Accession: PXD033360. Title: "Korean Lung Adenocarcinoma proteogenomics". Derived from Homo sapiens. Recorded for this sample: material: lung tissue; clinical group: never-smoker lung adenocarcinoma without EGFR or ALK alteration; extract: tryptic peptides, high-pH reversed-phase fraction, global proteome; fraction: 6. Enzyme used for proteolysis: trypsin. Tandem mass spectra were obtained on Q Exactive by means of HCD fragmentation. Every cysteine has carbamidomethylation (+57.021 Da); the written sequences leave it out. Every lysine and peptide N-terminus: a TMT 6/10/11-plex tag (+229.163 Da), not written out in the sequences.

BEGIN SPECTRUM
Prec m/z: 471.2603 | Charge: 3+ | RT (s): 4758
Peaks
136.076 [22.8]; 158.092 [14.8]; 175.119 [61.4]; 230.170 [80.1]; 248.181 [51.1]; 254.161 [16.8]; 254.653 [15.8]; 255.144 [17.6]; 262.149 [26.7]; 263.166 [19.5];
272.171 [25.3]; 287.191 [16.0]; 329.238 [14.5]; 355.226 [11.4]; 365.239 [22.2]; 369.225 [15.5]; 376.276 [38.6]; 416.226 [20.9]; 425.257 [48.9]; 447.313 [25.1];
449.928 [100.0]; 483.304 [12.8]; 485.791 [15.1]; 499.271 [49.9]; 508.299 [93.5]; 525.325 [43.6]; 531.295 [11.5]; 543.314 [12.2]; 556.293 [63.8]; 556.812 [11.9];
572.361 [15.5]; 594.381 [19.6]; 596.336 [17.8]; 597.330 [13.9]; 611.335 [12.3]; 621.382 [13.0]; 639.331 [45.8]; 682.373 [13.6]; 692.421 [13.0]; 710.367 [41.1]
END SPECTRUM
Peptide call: GPDGM[Oxidation]ALPRPR, probability 99%
Mods: oxidation on M5
Elemental formula: C57[13C]4H103N18[15N]O17S
Error: -1.0 ppm
Explained intensity: 63%
Neutral mass: 1410.759 Da
Order taken from the database: P2-D3, A6-L7, P8-R9
Matched peaks: {"y1 +R": 175.12, "y2 +P": 272.17, "y4 +PR": 525.33, "y4++": 263.17, "y6++ +AL": 355.23, "b1 +G": 287.19, "b3 +PD": 499.27, "b4 +G": 556.29, "y1-NH3": 158.09, "y2-H2O": 254.16, "y2-NH3": 255.14, "y4-NH3": 508.30, "y4-NH3++": 254.65, "y5-NH3": 621.38, "y6-NH3": 692.42, "b5-CH4SO": 639.33, "b6-CH4SO": 710.37, "prec-CH4SO+++": 449.93, "cleaved tag": 230.17}